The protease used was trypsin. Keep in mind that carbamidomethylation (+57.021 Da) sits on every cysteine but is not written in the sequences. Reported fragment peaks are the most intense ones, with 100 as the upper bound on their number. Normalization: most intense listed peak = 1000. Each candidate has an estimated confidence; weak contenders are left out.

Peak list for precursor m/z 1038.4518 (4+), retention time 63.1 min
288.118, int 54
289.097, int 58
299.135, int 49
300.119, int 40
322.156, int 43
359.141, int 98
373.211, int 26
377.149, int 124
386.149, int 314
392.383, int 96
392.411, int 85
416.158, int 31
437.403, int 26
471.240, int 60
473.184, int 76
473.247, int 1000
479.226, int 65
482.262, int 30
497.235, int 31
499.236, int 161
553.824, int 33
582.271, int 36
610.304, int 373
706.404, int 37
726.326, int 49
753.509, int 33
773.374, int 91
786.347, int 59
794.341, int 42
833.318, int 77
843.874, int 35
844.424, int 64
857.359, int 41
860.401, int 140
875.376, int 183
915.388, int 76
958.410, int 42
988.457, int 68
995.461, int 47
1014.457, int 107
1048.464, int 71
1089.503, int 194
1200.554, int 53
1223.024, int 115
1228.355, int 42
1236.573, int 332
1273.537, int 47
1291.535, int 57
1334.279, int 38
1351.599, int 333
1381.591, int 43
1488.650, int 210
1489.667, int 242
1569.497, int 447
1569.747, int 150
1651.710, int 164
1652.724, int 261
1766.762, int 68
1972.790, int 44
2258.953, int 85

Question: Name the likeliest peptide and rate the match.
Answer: MSASPCQITGEEVSQTWYSEIDYHDFTQSYHPNSR [99%]

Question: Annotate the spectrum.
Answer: 473.25 -> y4, 610.30 -> y5, 773.37 -> y6, 860.40 -> y7, 988.46 -> y8, 1089.50 -> y9, 1236.57 -> y10, 1351.60 -> y11, 1488.65 -> y12, 1651.71 -> y13, 1766.76 -> y14, 1048.46 -> y17 2+, 2258.95 -> y18, 1223.02 -> y19 2+, 1273.54 -> y20 2+, 377.15 -> b4, 875.38 -> b8, 1291.54 -> b12, 359.14 -> b4-H2O, 857.36 -> b8-H2O, 958.41 -> b9-H2O, 288.12 -> TGE internal, 289.10 -> CQ internal, 299.14 -> PNS internal, 386.15 -> PCQ internal, 416.16 -> DYH internal, 473.18 -> SPCQ internal, 499.24 -> PCQI internal, 1652.72 -> y13 iso1

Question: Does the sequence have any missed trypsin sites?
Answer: Missed cleavages: none.